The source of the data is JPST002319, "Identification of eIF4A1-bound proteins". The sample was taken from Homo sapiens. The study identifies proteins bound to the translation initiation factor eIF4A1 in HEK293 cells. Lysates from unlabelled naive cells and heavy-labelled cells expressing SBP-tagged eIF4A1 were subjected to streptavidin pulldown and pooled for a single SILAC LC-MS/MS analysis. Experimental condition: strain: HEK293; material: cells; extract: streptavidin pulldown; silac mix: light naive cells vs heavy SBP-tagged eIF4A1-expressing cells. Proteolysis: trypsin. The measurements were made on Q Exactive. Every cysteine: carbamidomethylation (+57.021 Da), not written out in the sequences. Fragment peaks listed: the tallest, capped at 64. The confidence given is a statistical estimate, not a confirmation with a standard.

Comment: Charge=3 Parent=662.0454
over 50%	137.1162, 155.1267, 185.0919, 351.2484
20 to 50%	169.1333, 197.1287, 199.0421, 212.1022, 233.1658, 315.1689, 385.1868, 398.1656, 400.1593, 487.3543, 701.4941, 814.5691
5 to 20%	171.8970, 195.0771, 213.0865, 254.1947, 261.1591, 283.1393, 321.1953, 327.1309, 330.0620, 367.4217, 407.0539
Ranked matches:
* DPNAFLFDHLLTLK(+8.01)PVK(+8.01) 0.99
Theoretical neutral mass: 1983.1164 Da
Share of listed intensity explained: 77%
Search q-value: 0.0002
Source protein: Eukaryotic translation initiation factor 3 subunit M (EIF3M, Q7L2H7)
Protein's organism: Homo sapiens
Observed mass: 1983.114 Da
Order taken from the database: D1-P2, F5-L10, T12-L13
Assignments: y1-18 = 137.1162, y1 = 155.1267, int PV-28 = 169.1333, a2 = 185.0919, b2-18 = 195.0771, int PV = 197.1287, int PN = 212.1022, b2 = 213.0865, int FL-28 = 233.1658, y2 = 254.1947, int FL = 261.1591, int PNA = 283.1393, b3 = 327.1309, y3 = 351.2484, b4 = 398.1656, int FDH = 400.1593, y4 = 487.3543, y6 = 701.4941, y7 = 814.5691